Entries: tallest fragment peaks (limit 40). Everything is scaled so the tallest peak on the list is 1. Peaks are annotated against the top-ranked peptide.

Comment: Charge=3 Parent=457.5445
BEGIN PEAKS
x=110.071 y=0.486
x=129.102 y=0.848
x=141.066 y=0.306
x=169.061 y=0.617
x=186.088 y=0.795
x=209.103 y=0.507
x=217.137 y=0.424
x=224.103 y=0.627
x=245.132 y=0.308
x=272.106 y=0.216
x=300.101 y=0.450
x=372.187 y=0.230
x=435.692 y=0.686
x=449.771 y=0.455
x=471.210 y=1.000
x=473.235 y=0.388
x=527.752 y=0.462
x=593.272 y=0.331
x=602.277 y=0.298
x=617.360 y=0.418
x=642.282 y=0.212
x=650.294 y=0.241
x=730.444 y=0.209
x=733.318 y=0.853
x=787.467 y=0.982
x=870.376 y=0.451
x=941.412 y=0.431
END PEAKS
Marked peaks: 372.187 = y3 +QN(-nh3)K, 473.235 = y4 +T, 602.277 = y5 +E, 733.318 = y6 +M, 870.376 = y7 +H, 435.692 = y7^2+, 941.412 = y8 +A, 471.210 = y8^2+, 527.752 = y9^2+ +L, 593.272 = y10^2+ +M, 650.294 = y11^2+ +N, 186.088 = b2 +AN, 129.102 = y1-H2O, 169.061 = b2-NH3, 300.101 = b3-NH3, 209.103 = internal-AH, 217.137 = internal-ML-CO, 245.132 = internal-ML, 110.071 = imm H
Best hit: ANMLAHMETQN(-nh3)K - 0.40 / ANMLAHMETQ(-nh3)NK - 0.35
Measured neutral mass: 1369.612 Da

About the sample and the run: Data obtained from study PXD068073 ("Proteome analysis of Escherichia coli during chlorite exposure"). Species: Escherichia coli. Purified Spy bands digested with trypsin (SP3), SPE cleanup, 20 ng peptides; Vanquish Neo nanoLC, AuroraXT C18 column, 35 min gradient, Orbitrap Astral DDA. The protease used was trypsin. The mass spectrometer was Orbitrap Astral.